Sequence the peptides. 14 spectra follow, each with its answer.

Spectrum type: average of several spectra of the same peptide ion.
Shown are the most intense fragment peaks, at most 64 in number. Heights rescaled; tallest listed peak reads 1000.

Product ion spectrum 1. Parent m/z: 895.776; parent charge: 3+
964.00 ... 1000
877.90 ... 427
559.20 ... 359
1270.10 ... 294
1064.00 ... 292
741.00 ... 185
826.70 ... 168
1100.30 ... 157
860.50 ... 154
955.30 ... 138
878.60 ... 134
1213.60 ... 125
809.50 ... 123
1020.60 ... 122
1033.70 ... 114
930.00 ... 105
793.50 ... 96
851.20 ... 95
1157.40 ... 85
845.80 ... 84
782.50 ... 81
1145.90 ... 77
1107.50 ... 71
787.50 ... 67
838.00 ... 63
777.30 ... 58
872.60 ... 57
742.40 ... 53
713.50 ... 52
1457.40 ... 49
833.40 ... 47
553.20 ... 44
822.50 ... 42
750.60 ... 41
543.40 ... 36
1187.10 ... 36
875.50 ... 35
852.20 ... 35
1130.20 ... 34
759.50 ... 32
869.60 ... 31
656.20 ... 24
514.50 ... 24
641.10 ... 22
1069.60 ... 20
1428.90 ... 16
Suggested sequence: Q[-17.0265]LGNYSLPDEKPDLVDDSDEVLLK (confident)
Explained intensity: 56%; Backbone bonds with an ion: 11 of 23; Taxon: Schizosaccharomyces pombe
Ions assigned:
y17 2+: 964.00
b5: 559.20
b23 2+: 1270.10
y19 2+: 1064.00
b15 2+: 826.70
b10: 1100.30
b22 2+: 1213.60
y18 2+: 1020.60
y14 2+: 793.50
b21 2+: 1157.40
y20 2+: 1145.90
b20 2+: 1107.50
b14 2+: 777.30
b7-NH3: 742.40
b16-H2O 2+: 875.50
b7: 759.50

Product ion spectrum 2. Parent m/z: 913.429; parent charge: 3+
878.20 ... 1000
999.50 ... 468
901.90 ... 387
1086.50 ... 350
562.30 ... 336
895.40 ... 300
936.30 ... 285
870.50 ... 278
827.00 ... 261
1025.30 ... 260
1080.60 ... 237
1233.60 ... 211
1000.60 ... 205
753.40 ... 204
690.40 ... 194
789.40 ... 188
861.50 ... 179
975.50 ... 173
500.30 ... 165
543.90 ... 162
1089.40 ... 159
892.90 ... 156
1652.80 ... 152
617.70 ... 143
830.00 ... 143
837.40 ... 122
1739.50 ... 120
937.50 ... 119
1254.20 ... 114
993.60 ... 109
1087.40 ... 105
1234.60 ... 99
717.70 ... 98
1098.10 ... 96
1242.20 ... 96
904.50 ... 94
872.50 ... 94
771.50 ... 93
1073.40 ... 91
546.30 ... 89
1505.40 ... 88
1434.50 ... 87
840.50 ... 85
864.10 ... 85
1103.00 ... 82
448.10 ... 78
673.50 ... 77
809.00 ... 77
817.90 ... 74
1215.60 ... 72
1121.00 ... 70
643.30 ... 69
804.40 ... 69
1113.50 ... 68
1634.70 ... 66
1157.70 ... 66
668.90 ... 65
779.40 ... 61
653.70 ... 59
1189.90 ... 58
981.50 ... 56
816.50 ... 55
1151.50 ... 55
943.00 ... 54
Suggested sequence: SPM[+15.9949]VDSGFVGSPDAAAFSPLVQGGSEGR (fairly confident)
Explained intensity: 64%; Backbone bonds with an ion: 14 of 27; Taxon: Schizosaccharomyces pombe
Ions assigned:
y10: 999.50
y19 2+: 901.90
y11: 1086.50
y6: 562.30
b9: 936.30
b18 2+: 870.50
b17 2+: 827.00
y21 2+ or b21 2+: 1025.30
b11: 1080.60
y12: 1233.60
y10 iso1: 1000.60
b16 2+: 753.40
y7 or b7: 690.40
y8: 789.40
b18-H2O 2+: 861.50
b20 2+ or b10-H2O: 975.50
y10 2+: 500.30
y11 2+: 543.90
b22 2+: 1089.40
b17: 1652.80
y17 2+: 830.00
b8: 837.40
b26 2+: 1254.20
b10: 993.60
y11 iso1: 1087.40
y12 iso1: 1234.60
b15 2+: 717.70
y8-H2O: 771.50
b5: 546.30
b15: 1434.50
y4: 448.10
b17-H2O 2+: 817.90
y12-H2O: 1215.60
b17-H2O: 1634.70
b25 2+: 1189.90
y10-H2O: 981.50

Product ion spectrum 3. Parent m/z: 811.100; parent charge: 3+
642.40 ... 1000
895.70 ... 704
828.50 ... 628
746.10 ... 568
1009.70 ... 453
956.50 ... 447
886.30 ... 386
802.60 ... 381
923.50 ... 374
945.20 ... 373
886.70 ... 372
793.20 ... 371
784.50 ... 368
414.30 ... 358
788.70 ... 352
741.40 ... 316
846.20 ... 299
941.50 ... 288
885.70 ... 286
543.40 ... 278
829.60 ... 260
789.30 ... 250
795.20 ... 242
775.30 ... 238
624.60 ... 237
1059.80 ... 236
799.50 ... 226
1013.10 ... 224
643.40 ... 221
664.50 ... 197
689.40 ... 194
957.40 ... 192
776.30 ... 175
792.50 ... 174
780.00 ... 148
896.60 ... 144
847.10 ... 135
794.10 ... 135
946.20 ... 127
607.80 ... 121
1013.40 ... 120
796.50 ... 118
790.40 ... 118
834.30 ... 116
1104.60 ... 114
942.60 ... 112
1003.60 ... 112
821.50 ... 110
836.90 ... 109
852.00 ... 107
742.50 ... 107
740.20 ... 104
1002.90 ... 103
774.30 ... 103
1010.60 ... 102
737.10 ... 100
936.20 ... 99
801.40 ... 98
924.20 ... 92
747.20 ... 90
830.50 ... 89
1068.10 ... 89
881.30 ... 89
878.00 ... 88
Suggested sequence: LLYDTLDKHDLYISVVEPAAR (fairly confident)
Explained intensity: 51%; Backbone bonds with an ion: 9 of 20; Taxon: Schizosaccharomyces pombe
Ions assigned:
y6: 642.40
b15 2+: 895.70
y8: 828.50
b12 2+: 746.10
b17 2+: 1009.70
b13 2+: 802.60
b16 2+: 945.20
b15-H2O 2+: 886.70
y4: 414.30
y7: 741.40
b14 2+: 846.20
y9: 941.50
y5: 543.40
y8 iso1: 829.60
y14 2+: 799.50
y6 iso1: 643.40
b11 2+: 664.50
b10 2+: 607.80
y10: 1104.60
y9 iso1: 942.60
y7 iso1: 742.50
b12-H2O 2+: 737.10
b16-H2O 2+: 936.20

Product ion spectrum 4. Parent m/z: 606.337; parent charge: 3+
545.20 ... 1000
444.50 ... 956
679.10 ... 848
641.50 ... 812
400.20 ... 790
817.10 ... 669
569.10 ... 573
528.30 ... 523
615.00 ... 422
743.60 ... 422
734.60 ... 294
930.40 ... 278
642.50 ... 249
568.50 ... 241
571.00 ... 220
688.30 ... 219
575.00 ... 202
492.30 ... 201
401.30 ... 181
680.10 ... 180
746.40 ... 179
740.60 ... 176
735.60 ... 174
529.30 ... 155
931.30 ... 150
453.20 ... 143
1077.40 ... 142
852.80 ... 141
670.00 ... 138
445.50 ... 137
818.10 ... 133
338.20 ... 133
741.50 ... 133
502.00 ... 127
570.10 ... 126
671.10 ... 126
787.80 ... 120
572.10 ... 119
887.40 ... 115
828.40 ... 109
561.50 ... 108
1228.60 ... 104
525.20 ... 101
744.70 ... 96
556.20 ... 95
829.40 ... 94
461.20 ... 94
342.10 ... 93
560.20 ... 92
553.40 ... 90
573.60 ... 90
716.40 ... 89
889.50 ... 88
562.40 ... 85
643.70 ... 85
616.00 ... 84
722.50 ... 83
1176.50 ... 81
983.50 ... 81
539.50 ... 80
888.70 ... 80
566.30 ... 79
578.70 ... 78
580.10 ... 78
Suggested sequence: LAFEKPEDFVLKPQR (confident)
Explained intensity: 62%; Backbone bonds with an ion: 12 of 14; Taxon: Schizosaccharomyces pombe
Ions assigned:
y13 3+: 545.20
y7 2+: 444.50
y11 2+: 679.10
y5: 641.50
y3: 400.20
y13 2+: 817.10
y14 3+: 569.10
y4: 528.30
y10 2+: 615.00
y12 2+: 743.60
b8: 930.40
y5 iso1: 642.50
y3 iso1: 401.30
y6: 740.60
y4 iso1: 529.30
b8 iso1: 931.30
y8 2+: 502.00
y10: 1228.60
b4: 461.20
b10: 1176.50
b9 2+: 539.50
y9 2+: 566.30

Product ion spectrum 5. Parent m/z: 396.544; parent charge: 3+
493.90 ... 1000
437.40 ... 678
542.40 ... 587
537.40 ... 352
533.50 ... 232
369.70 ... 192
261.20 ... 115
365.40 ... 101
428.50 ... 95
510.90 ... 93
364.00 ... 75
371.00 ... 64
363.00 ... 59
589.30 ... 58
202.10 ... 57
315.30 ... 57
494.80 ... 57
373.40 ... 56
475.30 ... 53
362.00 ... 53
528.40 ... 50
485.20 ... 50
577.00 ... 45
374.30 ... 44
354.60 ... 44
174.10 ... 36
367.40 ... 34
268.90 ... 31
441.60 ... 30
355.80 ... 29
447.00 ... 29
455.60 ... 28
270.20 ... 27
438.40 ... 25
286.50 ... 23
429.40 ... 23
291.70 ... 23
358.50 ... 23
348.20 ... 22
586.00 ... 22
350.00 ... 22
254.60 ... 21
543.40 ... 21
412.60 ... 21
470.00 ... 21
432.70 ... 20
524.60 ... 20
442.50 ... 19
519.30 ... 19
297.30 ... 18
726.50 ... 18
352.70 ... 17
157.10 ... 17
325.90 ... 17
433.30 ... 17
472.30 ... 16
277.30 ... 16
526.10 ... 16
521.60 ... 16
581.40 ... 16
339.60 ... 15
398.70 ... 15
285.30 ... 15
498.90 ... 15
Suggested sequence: NSLFHNTLGGK (confident)
Explained intensity: 49%; Backbone bonds with an ion: 6 of 10; Taxon: Schizosaccharomyces pombe
Ions assigned:
y9 2+: 493.90
y8 2+: 437.40
y10 2+: 537.40
y3: 261.20
y8-H2O 2+: 428.50
y6: 589.30
b2: 202.10
b3: 315.30
y5: 475.30
a2: 174.10

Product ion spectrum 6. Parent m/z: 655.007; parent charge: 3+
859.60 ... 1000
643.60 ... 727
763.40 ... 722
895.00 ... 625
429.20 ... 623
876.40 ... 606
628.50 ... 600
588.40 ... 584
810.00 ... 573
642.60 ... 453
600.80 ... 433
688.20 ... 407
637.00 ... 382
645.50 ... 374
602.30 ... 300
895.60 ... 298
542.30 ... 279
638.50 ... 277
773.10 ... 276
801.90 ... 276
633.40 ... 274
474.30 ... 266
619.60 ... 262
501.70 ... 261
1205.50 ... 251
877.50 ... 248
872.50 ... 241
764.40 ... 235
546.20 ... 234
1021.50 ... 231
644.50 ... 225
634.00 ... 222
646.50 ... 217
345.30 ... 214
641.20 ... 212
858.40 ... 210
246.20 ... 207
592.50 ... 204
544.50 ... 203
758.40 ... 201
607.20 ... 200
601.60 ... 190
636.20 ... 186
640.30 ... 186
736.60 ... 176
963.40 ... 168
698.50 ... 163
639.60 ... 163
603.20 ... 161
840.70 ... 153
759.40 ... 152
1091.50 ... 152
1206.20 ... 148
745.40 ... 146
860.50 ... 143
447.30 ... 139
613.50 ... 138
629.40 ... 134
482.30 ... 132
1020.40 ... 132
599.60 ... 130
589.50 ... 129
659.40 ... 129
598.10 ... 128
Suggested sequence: LGIYC[+57.0215]GVLSGANVANEVAR (confident)
Explained intensity: 54%; Backbone bonds with an ion: 15 of 18; Taxon: Schizosaccharomyces pombe
Ions assigned:
b17 2+: 859.60
b7: 763.40
b18 2+: 895.00
b4-H2O: 429.20
b8: 876.40
y5: 588.40
b16 2+: 810.00
y12 2+: 600.80
b14 2+: 688.20
y4: 474.30
b12: 1205.50
b8 iso1: 877.50
y8: 872.50
b7 iso1: 764.40
b11 2+: 546.20
y3: 345.30
b8-H2O: 858.40
y2: 246.20
y11 2+: 544.50
y7: 758.40
b5: 607.20
b15-H2O 2+: 736.60
b9: 963.40
y16 2+: 840.70
b11: 1091.50
b15 2+ or b7-H2O: 745.40
b4: 447.30
b9 2+: 482.30
b10: 1020.40
y5 iso1: 589.50
y6: 659.40

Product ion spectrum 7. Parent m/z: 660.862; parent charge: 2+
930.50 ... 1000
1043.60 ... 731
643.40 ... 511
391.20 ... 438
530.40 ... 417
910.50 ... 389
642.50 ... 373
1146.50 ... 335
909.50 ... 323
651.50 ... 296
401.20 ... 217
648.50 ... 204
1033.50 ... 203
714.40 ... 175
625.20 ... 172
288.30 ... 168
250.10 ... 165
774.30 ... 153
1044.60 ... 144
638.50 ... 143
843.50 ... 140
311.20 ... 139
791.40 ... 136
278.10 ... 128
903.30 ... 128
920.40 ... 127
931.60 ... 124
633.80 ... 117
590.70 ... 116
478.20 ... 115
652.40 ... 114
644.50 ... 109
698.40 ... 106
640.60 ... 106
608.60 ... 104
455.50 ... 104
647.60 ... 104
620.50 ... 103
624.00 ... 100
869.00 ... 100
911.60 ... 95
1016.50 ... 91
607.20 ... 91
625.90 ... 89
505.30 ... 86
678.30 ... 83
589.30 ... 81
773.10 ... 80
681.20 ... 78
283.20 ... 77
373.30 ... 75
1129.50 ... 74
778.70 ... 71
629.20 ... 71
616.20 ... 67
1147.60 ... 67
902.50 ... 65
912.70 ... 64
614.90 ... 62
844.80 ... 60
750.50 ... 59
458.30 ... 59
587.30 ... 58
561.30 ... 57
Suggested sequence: NYISEALELLR (confident)
Explained intensity: 59%; Backbone bonds with an ion: 9 of 10; Taxon: Schizosaccharomyces pombe
Ions assigned:
y8: 930.50
y9: 1043.60
y5: 643.40
b3: 391.20
y4: 530.40
b10: 1146.50
y3: 401.20
b9: 1033.50
y6: 714.40
y2: 288.30
a2: 250.10
b7-NH3: 774.30
y9 iso1: 1044.60
y7: 843.50
b7: 791.40
b2: 278.10
b8-NH3: 903.30
b8: 920.40
y8 iso1: 931.60
b4: 478.20
y5 iso1: 644.50
b9-NH3: 1016.50
b5: 607.20
b6: 678.30
b5-H2O: 589.30
b3-H2O: 373.30
b10-NH3: 1129.50
b10 iso1: 1147.60
b8-H2O: 902.50

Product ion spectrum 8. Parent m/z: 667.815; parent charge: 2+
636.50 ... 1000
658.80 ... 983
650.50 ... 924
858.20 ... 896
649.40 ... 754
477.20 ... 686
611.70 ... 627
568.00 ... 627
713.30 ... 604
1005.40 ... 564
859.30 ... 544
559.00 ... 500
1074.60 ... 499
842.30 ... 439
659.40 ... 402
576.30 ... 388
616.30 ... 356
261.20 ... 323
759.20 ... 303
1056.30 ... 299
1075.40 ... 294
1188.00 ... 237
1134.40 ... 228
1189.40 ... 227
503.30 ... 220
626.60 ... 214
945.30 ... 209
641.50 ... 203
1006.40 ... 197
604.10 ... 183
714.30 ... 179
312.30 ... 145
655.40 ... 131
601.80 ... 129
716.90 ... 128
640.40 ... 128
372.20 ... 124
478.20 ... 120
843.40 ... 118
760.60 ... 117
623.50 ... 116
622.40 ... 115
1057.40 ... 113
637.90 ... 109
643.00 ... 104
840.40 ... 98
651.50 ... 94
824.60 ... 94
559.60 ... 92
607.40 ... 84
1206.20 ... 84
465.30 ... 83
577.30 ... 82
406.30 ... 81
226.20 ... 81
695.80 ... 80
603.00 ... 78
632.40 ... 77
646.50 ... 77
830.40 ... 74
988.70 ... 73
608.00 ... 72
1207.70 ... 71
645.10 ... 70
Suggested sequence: LSEYEHVSENK (confident)
Explained intensity: 60%; Backbone bonds with an ion: 9 of 10; Taxon: Schizosaccharomyces pombe
Ions assigned:
p-H2O 2+: 658.80
b7: 858.20
y4: 477.20
y10 2+: 611.70
y9 2+: 568.00
y6: 713.30
y8: 1005.40
b7 iso1: 859.30
b9: 1074.60
y7: 842.30
y5: 576.30
y2: 261.20
b6: 759.20
b9-H2O: 1056.30
b9 iso1: 1075.40
y9: 1134.40
y8 2+: 503.30
b8: 945.30
y8 iso1: 1006.40
b5-H2O: 604.10
y6 iso1: 714.30
b3-H2O: 312.30
y3-H2O: 372.20
y4 iso1: 478.20
y7 iso1: 843.40
b5: 622.40
b9-H2O iso1: 1057.40
b7-H2O: 840.40
a4: 465.30
y5 iso1: 577.30
a7: 830.40

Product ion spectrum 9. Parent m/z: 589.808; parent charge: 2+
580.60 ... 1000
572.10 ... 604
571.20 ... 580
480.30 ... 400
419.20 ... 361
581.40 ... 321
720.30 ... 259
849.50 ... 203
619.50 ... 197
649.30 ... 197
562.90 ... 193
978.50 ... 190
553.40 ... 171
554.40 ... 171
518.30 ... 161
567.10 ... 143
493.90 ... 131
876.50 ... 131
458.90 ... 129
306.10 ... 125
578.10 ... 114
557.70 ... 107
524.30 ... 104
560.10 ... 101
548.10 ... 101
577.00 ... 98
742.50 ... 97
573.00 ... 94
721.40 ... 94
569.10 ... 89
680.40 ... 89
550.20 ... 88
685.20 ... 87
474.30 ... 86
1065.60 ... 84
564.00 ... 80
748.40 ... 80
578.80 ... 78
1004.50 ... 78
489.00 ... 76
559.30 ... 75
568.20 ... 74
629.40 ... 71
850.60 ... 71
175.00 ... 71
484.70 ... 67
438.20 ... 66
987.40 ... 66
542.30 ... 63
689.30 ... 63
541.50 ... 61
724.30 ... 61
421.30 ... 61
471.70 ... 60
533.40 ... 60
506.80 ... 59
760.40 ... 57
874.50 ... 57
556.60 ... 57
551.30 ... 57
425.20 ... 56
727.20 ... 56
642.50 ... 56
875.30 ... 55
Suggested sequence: LSEETTVLMR (confident)
Explained intensity: 36%; Backbone bonds with an ion: 9 of 9; Taxon: Schizosaccharomyces pombe
Ions assigned:
p-H2O 2+: 580.60
y3: 419.20
y6: 720.30
y7: 849.50
y5: 619.50
y8: 978.50
y4: 518.30
y2: 306.10
b5: 560.10
y6 iso1: 721.40
y9: 1065.60
b9: 1004.50
y7 iso1: 850.60
y1: 175.00
b5-H2O: 542.30
y9 2+: 533.40
b7: 760.40
y7 2+: 425.20

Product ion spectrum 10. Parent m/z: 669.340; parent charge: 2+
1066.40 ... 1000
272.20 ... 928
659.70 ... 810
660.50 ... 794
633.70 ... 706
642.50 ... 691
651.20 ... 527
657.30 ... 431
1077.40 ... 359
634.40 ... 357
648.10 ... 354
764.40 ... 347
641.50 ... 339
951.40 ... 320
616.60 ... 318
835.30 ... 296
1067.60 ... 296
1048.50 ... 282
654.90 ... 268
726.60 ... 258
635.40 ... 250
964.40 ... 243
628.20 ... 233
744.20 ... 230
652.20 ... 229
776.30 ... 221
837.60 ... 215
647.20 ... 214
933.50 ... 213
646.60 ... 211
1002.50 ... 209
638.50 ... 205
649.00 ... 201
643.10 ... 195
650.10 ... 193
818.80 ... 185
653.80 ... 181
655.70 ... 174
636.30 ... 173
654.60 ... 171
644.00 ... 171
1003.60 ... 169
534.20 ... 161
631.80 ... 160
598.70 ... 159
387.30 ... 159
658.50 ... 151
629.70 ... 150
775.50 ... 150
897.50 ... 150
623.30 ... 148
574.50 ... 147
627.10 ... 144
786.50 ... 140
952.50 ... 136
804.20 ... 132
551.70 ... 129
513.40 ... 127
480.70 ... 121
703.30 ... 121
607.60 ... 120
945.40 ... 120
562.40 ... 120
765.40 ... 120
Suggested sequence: LFLEAETFDPR (confident)
Explained intensity: 30%; Backbone bonds with an ion: 8 of 10; Taxon: Schizosaccharomyces pombe
Ions assigned:
b9: 1066.40
y2: 272.20
y9: 1077.40
y6: 764.40
b8: 951.40
y7: 835.30
b9 iso1: 1067.60
b9-H2O: 1048.50
y8: 964.40
b8-H2O: 933.50
y4: 534.20
y3: 387.30
b8 iso1: 952.50
b7: 804.20
b6: 703.30
y6 iso1: 765.40

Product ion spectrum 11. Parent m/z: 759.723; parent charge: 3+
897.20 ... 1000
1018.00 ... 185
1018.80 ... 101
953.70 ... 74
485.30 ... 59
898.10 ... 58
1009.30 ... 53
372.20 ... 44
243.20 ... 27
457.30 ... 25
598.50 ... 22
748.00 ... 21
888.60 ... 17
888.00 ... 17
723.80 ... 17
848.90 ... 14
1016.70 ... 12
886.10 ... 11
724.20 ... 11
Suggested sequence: LKNELELYQNEC[+57.0215]QLQLNK (fairly confident)
Explained intensity: 71%; Backbone bonds with an ion: 3 of 17; Taxon: Schizosaccharomyces pombe
Ions assigned:
y14 2+: 897.20
y16 2+: 1018.00
y6 2+: 372.20
a4: 457.30

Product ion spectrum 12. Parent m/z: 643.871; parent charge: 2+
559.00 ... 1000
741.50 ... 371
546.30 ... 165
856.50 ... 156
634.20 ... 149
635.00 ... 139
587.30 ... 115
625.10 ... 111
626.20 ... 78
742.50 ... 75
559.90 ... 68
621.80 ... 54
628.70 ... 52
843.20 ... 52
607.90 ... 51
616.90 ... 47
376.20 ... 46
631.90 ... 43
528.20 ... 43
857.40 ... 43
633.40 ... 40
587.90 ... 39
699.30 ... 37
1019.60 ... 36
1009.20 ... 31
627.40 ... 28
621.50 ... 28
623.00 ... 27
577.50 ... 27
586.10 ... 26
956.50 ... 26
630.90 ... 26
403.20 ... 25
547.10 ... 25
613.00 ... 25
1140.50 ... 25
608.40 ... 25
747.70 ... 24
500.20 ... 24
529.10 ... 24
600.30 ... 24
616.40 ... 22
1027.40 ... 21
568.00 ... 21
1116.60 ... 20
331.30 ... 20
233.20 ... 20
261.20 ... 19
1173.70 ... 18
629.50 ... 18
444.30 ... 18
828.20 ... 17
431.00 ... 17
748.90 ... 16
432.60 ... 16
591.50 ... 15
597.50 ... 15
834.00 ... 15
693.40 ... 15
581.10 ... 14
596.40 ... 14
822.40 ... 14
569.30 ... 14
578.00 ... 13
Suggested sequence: LGPYDPSLLALK (confident)
Explained intensity: 56%; Backbone bonds with an ion: 8 of 11; Taxon: Schizosaccharomyces pombe
Ions assigned:
y10 2+: 559.00
y7: 741.50
b5: 546.30
y8: 856.50
y11 2+: 587.30
y7 iso1: 742.50
b5-H2O: 528.20
y8 iso1: 857.40
y9: 1019.60
b9: 956.50
a4: 403.20
b11: 1140.50
y10: 1116.60
y3: 331.30
y4: 444.30

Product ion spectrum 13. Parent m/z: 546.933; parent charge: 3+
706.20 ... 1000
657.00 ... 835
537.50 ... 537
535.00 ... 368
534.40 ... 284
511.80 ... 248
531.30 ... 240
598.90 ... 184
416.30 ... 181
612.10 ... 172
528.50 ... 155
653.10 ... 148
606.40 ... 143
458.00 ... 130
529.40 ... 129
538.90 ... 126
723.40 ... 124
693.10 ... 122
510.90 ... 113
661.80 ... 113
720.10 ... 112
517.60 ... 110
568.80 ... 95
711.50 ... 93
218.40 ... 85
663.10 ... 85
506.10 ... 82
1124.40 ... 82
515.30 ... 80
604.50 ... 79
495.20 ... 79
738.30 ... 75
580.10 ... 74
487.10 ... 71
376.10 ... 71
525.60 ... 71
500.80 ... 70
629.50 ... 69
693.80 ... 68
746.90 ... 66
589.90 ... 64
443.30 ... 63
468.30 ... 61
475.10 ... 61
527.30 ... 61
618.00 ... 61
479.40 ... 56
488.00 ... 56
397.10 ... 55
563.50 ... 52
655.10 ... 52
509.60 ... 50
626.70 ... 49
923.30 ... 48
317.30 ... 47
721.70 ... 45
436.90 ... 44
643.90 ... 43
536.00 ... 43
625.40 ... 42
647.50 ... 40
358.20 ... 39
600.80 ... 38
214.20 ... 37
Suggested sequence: LAEEYSDDSNVVVAK (fairly confident)
Explained intensity: 19%; Backbone bonds with an ion: 8 of 14; Taxon: Schizosaccharomyces pombe
Ions assigned:
y11 2+: 598.90
y4 or y8 2+: 416.30
b12-H2O 2+: 653.10
b5: 606.40
b12 2+: 661.80
y10 2+: 517.60
b13 2+: 711.50
y2: 218.40
b9 2+: 506.10
b10: 1124.40
y5: 515.30
y6: 629.50
b14 2+: 746.90
b4: 443.30
b8: 923.30
y3: 317.30

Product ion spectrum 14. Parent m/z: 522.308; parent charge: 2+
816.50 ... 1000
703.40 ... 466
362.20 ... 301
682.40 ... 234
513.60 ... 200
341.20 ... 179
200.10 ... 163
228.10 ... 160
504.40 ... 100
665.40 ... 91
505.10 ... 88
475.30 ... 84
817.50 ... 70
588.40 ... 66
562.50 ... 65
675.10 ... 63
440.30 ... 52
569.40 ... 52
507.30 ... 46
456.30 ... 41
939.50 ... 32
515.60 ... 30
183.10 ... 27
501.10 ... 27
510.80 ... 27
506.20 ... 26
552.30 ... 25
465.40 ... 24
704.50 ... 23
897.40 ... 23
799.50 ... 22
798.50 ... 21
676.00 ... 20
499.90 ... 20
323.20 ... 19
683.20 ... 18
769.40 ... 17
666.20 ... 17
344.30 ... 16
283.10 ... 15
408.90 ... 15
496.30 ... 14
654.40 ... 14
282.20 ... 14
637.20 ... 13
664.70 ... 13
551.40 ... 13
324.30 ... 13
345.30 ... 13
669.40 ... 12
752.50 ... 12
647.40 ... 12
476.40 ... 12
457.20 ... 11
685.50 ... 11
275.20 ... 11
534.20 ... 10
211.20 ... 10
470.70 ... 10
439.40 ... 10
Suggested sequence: NLLDLLSQK (confident)
Explained intensity: 77%; Backbone bonds with an ion: 7 of 8; Taxon: Schizosaccharomyces pombe
Ions assigned:
y7: 816.50
y6: 703.40
y3: 362.20
b6: 682.40
p-H2O 2+: 513.60
b3: 341.20
a2: 200.10
b2: 228.10
b6-NH3: 665.40
y4: 475.30
y7 iso1: 817.50
y5: 588.40
b5: 569.40
b4: 456.30
b5-NH3: 552.30
y8 2+: 465.40
y6 iso1: 704.50
b8: 897.40
y7-NH3: 799.50
y7-H2O: 798.50
y4 iso1: 476.40

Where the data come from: The sample originates from Schizosaccharomyces pombe. The peptide ions were fragmented by CID. The fragment scans are low resolution (about ±0.5 m/z).